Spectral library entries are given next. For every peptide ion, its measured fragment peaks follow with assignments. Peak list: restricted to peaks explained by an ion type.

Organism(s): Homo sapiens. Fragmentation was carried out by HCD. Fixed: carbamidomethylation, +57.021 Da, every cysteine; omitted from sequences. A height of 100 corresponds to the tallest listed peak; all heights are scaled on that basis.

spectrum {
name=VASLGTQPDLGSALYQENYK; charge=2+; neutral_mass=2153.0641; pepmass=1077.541
101.072 = 4 immonium Q | 136.076 = 2 immonium Y | 141.066 = 3 internal-AS-H2O | 143.118 = 4 a2
147.113 = 3 y1 | 159.077 = 3 internal-AS | 171.113 = 13 b2 | 173.129 = 6 internal-SL-CO
201.124 = 5 internal-SL | 212.103 = 3 internal-TQ-H2O | 213.087 = 2 internal-PD | 230.114 = 5 internal-TQ
240.135 = 20 b3-H2O | 254.150 = 6 internal-ASL-H2O | 258.145 = 24 b3 | 269.124 = 8 internal-GTQ-H2O
272.160 = 4 internal-ASL | 287.135 = 7 internal-GTQ | 310.176 = 5 y2 | 326.171 = 2 internal-PDL
329.182 = 7 internal-ASLG | 343.234 = 6 a4 | 353.218 = 10 b4-H2O | 359.193 = 3 internal-SLGT
371.230 = 4 b4 | 400.219 = 5 internal-LGTQ | 400.256 = 3 a5 | 407.193 = 2 y3-NH3
410.240 = 4 b5-H2O | 424.219 = 11 y3 | 428.250 = 4 b5 | 501.304 = 2 a6
511.288 = 15 b6-H2O | 529.295 = 3 b6 | 553.261 = 10 y4 | 639.346 = 22 b7-H2O
657.357 = 12 b7 | 663.311 = 2 y5-H2O | 664.294 = 5 y5-NH3 | 681.320 = 17 y5
749.363 = 7 y13²⁺ | 804.384 = 5 y14-H2O²⁺ | 844.383 = 24 y6 | 940.462 = 2 y17-NH3²⁺
957.467 = 13 y7 | 1028.506 = 9 y8 | 1115.537 = 9 y9 | 1172.559 = 29 y10
1285.644 = 12 y11 | 1400.671 = 6 y12 | 1479.710 = 5 y13-H2O | 1480.705 = 9 y13-NH3
1497.723 = 100 y13 | 1607.771 = 2 y14-H2O | 1608.759 = 8 y14-NH3 | 1625.778 = 3 y14
1726.824 = 2 y15 | 1727.840 = 3 y15 iso1 | 1766.831 = 2 y16-NH3 | 1783.857 = 7 y16
}
Confidence: firm, 99%

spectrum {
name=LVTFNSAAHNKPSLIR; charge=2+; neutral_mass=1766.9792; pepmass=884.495
110.071 = 100 immonium H | 112.086 = 7 immonium R-NH3 | 120.080 = 32 immonium F | 175.118 = 80 y1
185.164 = 79 a2 | 213.159 = 64 b2 | 221.127 = 17 internal-TF-CO | 249.122 = 8 internal-TF
288.203 = 20 y2 | 296.196 = 24 b3-H2O | 314.207 = 41 b3 | 363.166 = 21 internal-TFN
380.202 = 7 internal-HNK | 443.265 = 8 b4-H2O | 518.301 = 9 y9²⁺ | 553.821 = 16 y10²⁺
568.349 = 7 y5-NH3 | 585.370 = 98 y5 | 597.346 = 29 y11²⁺ | 644.332 = 19 b6-H2O
654.365 = 29 y12²⁺ | 713.467 = 31 y6 | 727.888 = 18 y13²⁺ | 728.391 = 22 y13²⁺ iso1
769.907 = 22 y14-NH3²⁺ | 778.419 = 67 y14²⁺ | 778.918 = 81 y14²⁺ iso1 | 827.509 = 62 y7
875.480 = 9 precursor-H2O²⁺ | 875.980 = 44 precursor-NH3²⁺ | 941.491 = 6 b9 | 947.540 = 8 y8-NH3
964.564 = 73 y8 | 1035.602 = 49 y9 | 1055.525 = 8 b10 | 1106.636 = 33 y10
1166.586 = 7 b11-NH3 | 1183.618 = 8 b11 | 1193.664 = 41 y11 | 1307.715 = 39 y12
1454.769 = 15 y13 | 1555.807 = 16 y14
}
Confidence: firm, 99%

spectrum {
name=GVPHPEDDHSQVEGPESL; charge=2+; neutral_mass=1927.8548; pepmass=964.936
110.072 = 11 immonium H | 127.087 = 8 internal-GP-CO | 129.103 = 14 a2 | 155.082 = 13 internal-GP
157.097 = 4 b2 | 199.108 = 9 internal-PE-CO | 201.124 = 6 y2-H2O | 207.124 = 42 internal-PH-CO
217.082 = 10 internal-ES | 219.134 = 5 y2 | 227.103 = 28 internal-PE | 235.119 = 100 internal-PH
254.150 = 7 b3 | 266.113 = 5 internal-EGP-H2O | 284.124 = 26 internal-EGP | 314.135 = 14 internal-PES
363.214 = 17 a4 | 371.156 = 18 internal-GPES | 391.209 = 43 b4 | 413.167 = 7 internal-EGPE
427.219 = 7 y4-H2O | 445.230 = 41 y4 | 484.240 = 12 y5-H2O | 502.251 = 49 y5
576.241 = 5 internal-PHPED | 591.252 = 5 b11-H2O²⁺ | 594.214 = 4 internal-PEDDH | 600.258 = 15 b11²⁺
631.294 = 19 y6 | 649.792 = 12 b12²⁺ | 691.265 = 5 internal-PHPEDD | 714.312 = 15 b13²⁺
730.362 = 9 y7 | 732.334 = 5 b7 | 742.824 = 11 b14²⁺ | 838.363 = 4 y15²⁺
847.361 = 10 b8 | 855.870 = 18 b16²⁺ | 877.883 = 9 y16-H2O²⁺ | 886.890 = 41 y16²⁺
890.381 = 9 b17-H2O²⁺ | 899.383 = 11 b17²⁺ | 955.935 = 10 precursor-H2O²⁺ | 956.432 = 14 precursor-H2O²⁺ iso1
984.414 = 12 b9 | 1071.451 = 7 b10 | 1082.510 = 6 y10 | 1181.494 = 5 b11-H2O
1197.532 = 4 y11 | 1199.505 = 17 b11 | 1270.584 = 6 a12 | 1298.577 = 28 b12
1427.618 = 30 b13 | 1484.640 = 15 b14 | 1520.648 = 6 y14-H2O | 1521.651 = 7 y14-H2O iso1
1538.662 = 41 y14
}
Confidence: firm, 99%

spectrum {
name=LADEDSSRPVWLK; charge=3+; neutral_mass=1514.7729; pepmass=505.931
102.055 = 10 immonium E | 129.102 = 97 y1-H2O | 130.086 = 65 y1-NH3 | 147.112 = 87 y1
157.133 = 100 a2 | 159.091 = 77 immonium W | 185.128 = 36 b2 | 242.186 = 10 y2-H2O
260.196 = 38 y2 | 360.102 = 8 internal-DED | 446.276 = 13 y3 | 486.785 = 16 y8²⁺
544.296 = 11 y9²⁺ | 599.813 = 4 y10-H2O²⁺ | 608.816 = 17 y10²⁺ | 625.376 = 4 y5-NH3
642.404 = 4 y5 | 666.332 = 38 y11²⁺ | 701.849 = 49 y12²⁺ | 885.522 = 7 y7
972.560 = 12 y8 | 1087.576 = 9 y9 | 1228.585 = 8 a11 | 1256.584 = 13 b11
}
Confidence: firm, 99%